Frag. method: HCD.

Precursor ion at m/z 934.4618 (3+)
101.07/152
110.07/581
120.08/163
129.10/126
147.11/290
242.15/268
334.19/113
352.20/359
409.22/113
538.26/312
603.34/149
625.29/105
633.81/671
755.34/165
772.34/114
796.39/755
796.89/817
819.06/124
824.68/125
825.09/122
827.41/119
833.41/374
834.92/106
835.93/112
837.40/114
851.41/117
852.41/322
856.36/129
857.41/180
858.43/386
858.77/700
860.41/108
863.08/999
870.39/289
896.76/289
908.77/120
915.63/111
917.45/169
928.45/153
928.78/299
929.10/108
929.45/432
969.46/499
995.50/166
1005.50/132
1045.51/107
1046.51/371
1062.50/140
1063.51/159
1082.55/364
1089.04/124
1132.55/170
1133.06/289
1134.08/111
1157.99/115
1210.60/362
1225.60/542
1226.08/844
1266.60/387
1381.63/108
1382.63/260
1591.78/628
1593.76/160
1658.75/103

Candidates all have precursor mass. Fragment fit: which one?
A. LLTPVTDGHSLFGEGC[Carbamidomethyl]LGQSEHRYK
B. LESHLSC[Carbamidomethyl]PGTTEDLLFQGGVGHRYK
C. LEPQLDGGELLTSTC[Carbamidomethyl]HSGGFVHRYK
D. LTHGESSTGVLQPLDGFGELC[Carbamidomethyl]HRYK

D = LTHGESSTGVLQPLDGFGELC[Carbamidomethyl]HRYK.

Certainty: firm, 99%
Matched peaks:
147.11	y1
603.34	y4
1005.50	y7
1062.50	y8
1266.60	y10
633.81	y10^2
1381.63	y11
1591.78	y13
796.39	y13^2
860.41	y14^2
1045.51	y18^2
1089.04	y19^2
1132.55	y20^2
1225.60	y22^2
863.08	y23^3
896.76	y24^3
352.20	b3
409.22	b4
538.26	b5
625.29	b6
870.39	b9
969.46	b10
1082.55	b11
1210.60	b12
796.89	b16^2
129.10	y1-H2O
851.41	y14-H2O^2
334.19	b3-H2O
928.45	precursor-H2O^3
928.78	precursor-NH3^3
242.15	int(LQ)
101.07	Imm-Q
110.07	Imm-H
120.08	Imm-F
1063.51	y8+i
1133.06	y20^2+i